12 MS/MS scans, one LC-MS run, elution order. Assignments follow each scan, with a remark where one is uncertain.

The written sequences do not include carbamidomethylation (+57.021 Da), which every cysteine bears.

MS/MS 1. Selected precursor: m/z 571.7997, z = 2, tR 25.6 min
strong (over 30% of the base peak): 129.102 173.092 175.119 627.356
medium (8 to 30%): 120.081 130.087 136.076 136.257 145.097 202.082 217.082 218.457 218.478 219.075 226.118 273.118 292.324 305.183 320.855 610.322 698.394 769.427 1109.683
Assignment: TASNAAPLGNAR
ID confidence: very likely
Alternative assignments: none in contention
Molecular formula: C46H79N17O17
Monoisotopic mass: 1141.5840 Da
Protein match: ATP-dependent RNA helicase dbp2 (dbp2, Q4X195)
Residues: 534-545
Neutral mass: 1141.585 Da
Assignments: a2 at 145.097, b2 at 173.092, y1 at 175.119, internal SN at 202.082, internal ASN at 273.118, y6 at 627.356, y7 at 698.394, y8 at 769.427

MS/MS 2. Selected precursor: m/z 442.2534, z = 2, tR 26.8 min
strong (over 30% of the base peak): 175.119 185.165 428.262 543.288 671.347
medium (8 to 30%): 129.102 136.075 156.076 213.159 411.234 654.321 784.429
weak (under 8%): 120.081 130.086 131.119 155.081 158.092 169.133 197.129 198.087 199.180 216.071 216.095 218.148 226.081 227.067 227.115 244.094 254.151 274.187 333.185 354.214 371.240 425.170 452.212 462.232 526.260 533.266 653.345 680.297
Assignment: VIQN[Deamidated]GPVR
ID confidence: near certain
Alternative assignments: none in contention
Molecular formula: C38H66N12O12
Monoisotopic mass: 882.4923 Da
Protein match: Ser/Thr protein phosphatase family protein (KXV57_004312, A0A8H4MUL5)
Residues: 41-48
Neutral mass: 882.492 Da
Assignments: internal GP at 155.081, y1-NH3 at 158.092, internal PV-CO at 169.133, y1 at 175.119, a2 at 185.165, internal PV at 197.129, b2 at 213.159, internal QN[Deamidated] at 244.094, internal GPV at 254.151, y2 at 274.187, y3-NH3 at 354.214, y3 at 371.240, y4-NH3 at 411.234, y4 at 428.262, y5-NH3 at 526.260, y5 at 543.288, y6-NH3 at 654.321, y6 at 671.347, y7 at 784.429

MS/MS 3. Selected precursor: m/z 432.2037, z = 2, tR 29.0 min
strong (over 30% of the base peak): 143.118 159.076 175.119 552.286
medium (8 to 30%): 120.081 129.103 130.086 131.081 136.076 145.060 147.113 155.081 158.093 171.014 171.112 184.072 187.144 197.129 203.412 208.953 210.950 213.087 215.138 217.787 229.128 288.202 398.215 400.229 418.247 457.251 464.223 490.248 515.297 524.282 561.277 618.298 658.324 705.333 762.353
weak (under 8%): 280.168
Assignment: TGSGPSW[Oxidation]R
ID confidence: likely
Alternative assignments: none in contention
Neutral mass: 862.393 Da
Assignments: a2 at 131.081, y1-NH3 at 158.093, b2 at 159.076, y1 at 175.119, y3 at 464.223, y4 at 561.277, y5 at 618.298, y6 at 705.333, y7 at 762.353

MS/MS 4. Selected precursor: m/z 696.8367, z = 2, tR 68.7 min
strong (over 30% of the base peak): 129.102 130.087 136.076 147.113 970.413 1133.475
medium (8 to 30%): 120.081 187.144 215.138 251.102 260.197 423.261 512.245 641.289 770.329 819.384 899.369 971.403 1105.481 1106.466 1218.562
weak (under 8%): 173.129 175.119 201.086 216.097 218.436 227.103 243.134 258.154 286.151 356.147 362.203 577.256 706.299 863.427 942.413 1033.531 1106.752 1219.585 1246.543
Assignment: [Formyl]-RTPEEEEAYIK
ID confidence: likely
Alternative assignments: RT[Formyl]PEEEEAYIK - long shot
Neutral mass: 1391.659 Da
Assignments, taking the likeliest candidate: y1-H2O at 129.102, y1-NH3 at 130.087, imm. Y at 136.076, y1 at 147.113, internal EA at 201.086, internal PE at 227.103, a2 at 258.154, y2 at 260.197, b2 at 286.151, internal PEE at 356.147, y3 at 423.261, b4 at 512.245, b5 at 641.289, b6 at 770.329, y7-H2O at 863.427, b7 at 899.369, a8 at 942.413, b8 at 970.413, a9 at 1105.481, b9 at 1133.475, a10 at 1218.562, b10 at 1246.543

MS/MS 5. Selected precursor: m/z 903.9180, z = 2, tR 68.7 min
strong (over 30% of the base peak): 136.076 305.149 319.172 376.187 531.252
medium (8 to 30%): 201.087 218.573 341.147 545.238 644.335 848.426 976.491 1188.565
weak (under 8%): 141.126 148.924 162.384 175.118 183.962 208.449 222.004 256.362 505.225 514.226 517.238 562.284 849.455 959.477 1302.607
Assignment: [Formyl]-IYAENPDQGFIPDSGR
ID confidence: very likely
Alternative assignments: none in contention
Molecular formula: C79H115N21O28
Monoisotopic mass: 1805.8220 Da
Protein match: 3-methylcrotonyl-CoA carboxylase subunit alpha (MccA) (KXV57_004123, A0A9P8NIW8)
Residues: 377-392
Neutral mass: 1805.821 Da
Assignments: imm. Y at 136.076, y1 at 175.118, internal AE at 201.087, b2 at 305.149, y3 at 319.172, internal ENP at 341.147, b3 at 376.187, b4 at 505.225, y5-NH3 at 514.226, y5 at 531.252, internal PDQGF at 545.238, y6 at 644.335, y8 at 848.426, y9 at 976.491, y11 at 1188.565, y12 at 1302.607

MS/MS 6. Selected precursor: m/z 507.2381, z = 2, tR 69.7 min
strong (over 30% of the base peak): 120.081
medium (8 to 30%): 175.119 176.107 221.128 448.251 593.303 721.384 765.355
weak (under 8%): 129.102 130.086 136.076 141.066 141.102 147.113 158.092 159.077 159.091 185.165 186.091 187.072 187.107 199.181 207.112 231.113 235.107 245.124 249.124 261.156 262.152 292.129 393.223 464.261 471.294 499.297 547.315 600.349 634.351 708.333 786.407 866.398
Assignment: FTGN[Deamidated]EAAFR
ID confidence: near certain
Alternative assignments: none in contention
Molecular formula: C45H64N12O15
Monoisotopic mass: 1012.4614 Da
Protein match: Hyaluronan/mRNA-binding protein domain-containing protein (KXV57_006354, A0A229WMU7)
Residues: 65-73
Neutral mass: 1012.462 Da
Assignments: imm. F at 120.081, internal TG-H2O at 141.066, y1-NH3 at 158.092, internal TG at 159.077, y1 at 175.119, a2 at 221.128, b2-H2O at 231.113, b2 at 249.124, y3 at 393.223, y4 at 464.261, y5 at 593.303, y6 at 708.333, y7 at 765.355, y8 at 866.398

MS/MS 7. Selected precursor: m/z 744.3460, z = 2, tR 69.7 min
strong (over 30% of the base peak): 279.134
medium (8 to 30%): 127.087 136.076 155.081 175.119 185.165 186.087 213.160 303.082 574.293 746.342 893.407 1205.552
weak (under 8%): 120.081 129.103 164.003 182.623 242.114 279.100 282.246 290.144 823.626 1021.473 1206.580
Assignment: GAGPPSGAFGN[Deamidated]GLNDR
ID confidence: near certain
Alternative assignments: none in contention
Molecular formula: C62H94N20O23
Monoisotopic mass: 1486.6801 Da
Protein match: RRM domain-containing protein (KXV57_006857, A0A9P8NG75)
Residues: 57-72
Neutral mass: 1486.677 Da
Assignments: imm. F at 120.081, y1 at 175.119, b3 at 186.087, internal PSG at 242.114, y2 at 290.144, y5 at 574.293, y7 at 746.342, y8 at 893.407, y10 at 1021.473, y12 at 1205.552

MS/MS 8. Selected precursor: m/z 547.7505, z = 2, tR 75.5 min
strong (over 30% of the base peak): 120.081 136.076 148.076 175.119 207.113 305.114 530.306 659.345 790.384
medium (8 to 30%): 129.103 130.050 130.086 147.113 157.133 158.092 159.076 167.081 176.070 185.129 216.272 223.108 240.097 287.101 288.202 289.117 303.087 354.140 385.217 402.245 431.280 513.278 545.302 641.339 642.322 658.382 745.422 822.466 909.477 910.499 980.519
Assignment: [Formyl]-FEMEQNLR
ID confidence: very likely
Alternative assignments: none in contention
Molecular formula: C46H71N13O16S
Monoisotopic mass: 1093.4862 Da
Protein match: Keratin, type I cytoskeletal 9 (KRT9, P35527)
Residues: 243-250
Neutral mass: 1093.486 Da
Assignments: imm. F at 120.081, a1 at 148.076, y1-NH3 at 158.092, y1 at 175.119, b1 at 176.070, b2-H2O at 287.101, y2 at 288.202, b2 at 305.114, y3-NH3 at 385.217, y3 at 402.245, y4-NH3 at 513.278, y4 at 530.306, y5-H2O at 641.339, y5-NH3 at 642.322, y5 at 659.345, y6 at 790.384

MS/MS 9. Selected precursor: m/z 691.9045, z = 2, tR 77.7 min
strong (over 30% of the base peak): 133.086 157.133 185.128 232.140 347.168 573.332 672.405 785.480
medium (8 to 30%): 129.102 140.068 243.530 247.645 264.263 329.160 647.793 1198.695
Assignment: ALADGGLLVLLN[Deamidated]GR
ID confidence: very likely
Alternative assignments: none in contention
Molecular formula: C61H107N17O19
Monoisotopic mass: 1381.7929 Da
Protein match: Acetyl-CoA carboxylase (CUT6, A0A9P8NP38)
Residues: 650-663
Neutral mass: 1381.794 Da
Assignments: a2 at 157.133, b2 at 185.128, y2 at 232.140, y3 at 347.168, y5 at 573.332, y6 at 672.405, y7 at 785.480

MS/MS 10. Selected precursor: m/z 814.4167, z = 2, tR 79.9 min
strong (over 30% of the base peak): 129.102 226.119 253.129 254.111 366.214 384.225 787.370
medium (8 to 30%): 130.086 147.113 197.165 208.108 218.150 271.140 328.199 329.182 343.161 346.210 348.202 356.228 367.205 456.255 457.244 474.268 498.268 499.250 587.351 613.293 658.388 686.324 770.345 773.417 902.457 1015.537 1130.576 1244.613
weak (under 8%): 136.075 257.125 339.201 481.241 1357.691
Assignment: [Formyl]-NKLNDLEDALQQAK
ID confidence: very likely
Alternative assignments: none in contention
Molecular formula: C68H114N20O26
Monoisotopic mass: 1626.8213 Da
Protein match: Keratin, type II cytoskeletal 1 (KRT1, P04264)
Residues: 442-455
Neutral mass: 1626.819 Da
Assignments: y1-H2O at 129.102, y1-NH3 at 130.086, y1 at 147.113, y2 at 218.150, b2-H2O at 253.129, b2-NH3 at 254.111, internal QQ at 257.125, b2 at 271.140, y3-H2O at 328.199, y3-NH3 at 329.182, internal LND at 343.161, y3 at 346.210, a3 at 356.228, b3-H2O at 366.214, b3 at 384.225, y4-H2O at 456.255, y4-NH3 at 457.244, y4 at 474.268, b4-NH3 at 481.241, b4 at 498.268, y5 at 587.351, b5 at 613.293, y6 at 658.388, y7 at 773.417, y8 at 902.457, y9 at 1015.537, y10 at 1130.576, y11 at 1244.613, y12 at 1357.691

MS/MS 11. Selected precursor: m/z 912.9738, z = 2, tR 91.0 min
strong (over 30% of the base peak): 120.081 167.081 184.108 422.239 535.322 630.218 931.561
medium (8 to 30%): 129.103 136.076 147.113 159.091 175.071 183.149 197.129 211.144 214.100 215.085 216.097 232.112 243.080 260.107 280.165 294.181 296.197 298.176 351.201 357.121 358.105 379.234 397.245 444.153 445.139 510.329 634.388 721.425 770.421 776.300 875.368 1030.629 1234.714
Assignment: QMDSQGFVPLSVIAGFK as its M+1 isotope
ID confidence: near certain
Alternative assignments: none in contention
Molecular formula: C83H130N20O24S
Monoisotopic mass: 1822.9288 Da
Protein match: Uncharacterized protein (KXV57_008776, A0A8H4HK76)
Residues: 637-653
Neutral mass: 1823.933 Da (M+1 peak)
Assignments: imm. F at 120.081, y1-H2O at 129.103, y1 at 147.113, internal PL-CO at 183.149, internal VP at 197.129, internal PL at 211.144, internal SQ at 216.097, a2 at 232.112, b2-NH3 at 243.080, b2 at 260.107, internal PLS-H2O at 280.165, y2 at 294.181, internal PLS at 298.176, y3 at 351.201, b3-H2O at 357.121, b3-NH3 at 358.105, internal VPLS at 397.245, y4 at 422.239, b4-H2O at 444.153, b4-NH3 at 445.139, internal PLSVI at 510.329, y5 at 535.322, b6-NH3 at 630.218, y6 at 634.388, y7 at 721.425, b7-H2O at 776.300, b8-H2O at 875.368, y9 at 931.561, y10 at 1030.629, y12 at 1234.714

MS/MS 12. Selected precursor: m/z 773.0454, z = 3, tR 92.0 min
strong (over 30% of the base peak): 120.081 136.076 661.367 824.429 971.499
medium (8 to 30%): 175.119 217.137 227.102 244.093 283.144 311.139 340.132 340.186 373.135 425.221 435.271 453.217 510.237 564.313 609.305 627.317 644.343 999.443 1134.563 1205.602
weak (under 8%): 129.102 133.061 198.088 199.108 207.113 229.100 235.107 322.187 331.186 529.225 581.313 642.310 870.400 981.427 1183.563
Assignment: EPMIGVN[Deamidated]QELAYFYPELFR
ID confidence: likely
Alternative assignments: EPMIGVNQ[Deamidated]ELAYFYPELFR - long shot
Protein match: Alpha-S1-casein (CSN1S1, P02662)
Residues: 148-166
Neutral mass: 2316.114 Da
Assignments, taking the likeliest candidate: imm. F at 120.081, imm. Y at 136.076, y1 at 175.119, a2 at 199.108, internal AY-CO at 207.113, b2 at 227.102, internal PM at 229.100, internal AY at 235.107, internal N[Deamidated]Q at 244.093, internal YF-CO at 283.144, internal YF at 311.139, y2 at 322.187, y5++ at 331.186, b3-H2O at 340.132, internal PEL at 340.186, internal N[Deamidated]QE at 373.135, y3 at 435.271, b4-H2O at 453.217, b5-H2O at 510.237, y4 at 564.313, b6-H2O at 609.305, b6 at 627.317, y5-NH3 at 644.343, y5 at 661.367, y6 at 824.429, b8 at 870.400, y7 at 971.499, b9-H2O at 981.427, b9 at 999.443, y8 at 1134.563, b11 at 1183.563, y9 at 1205.602

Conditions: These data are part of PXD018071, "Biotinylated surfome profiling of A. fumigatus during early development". The sample is from Aspergillus fumigatus CEA10. Sample details: strain: CEA10; extract: SDS buffer extract. Enzymatic digestion was performed using trypsin. What were the spectra measured on? Q Exactive HF.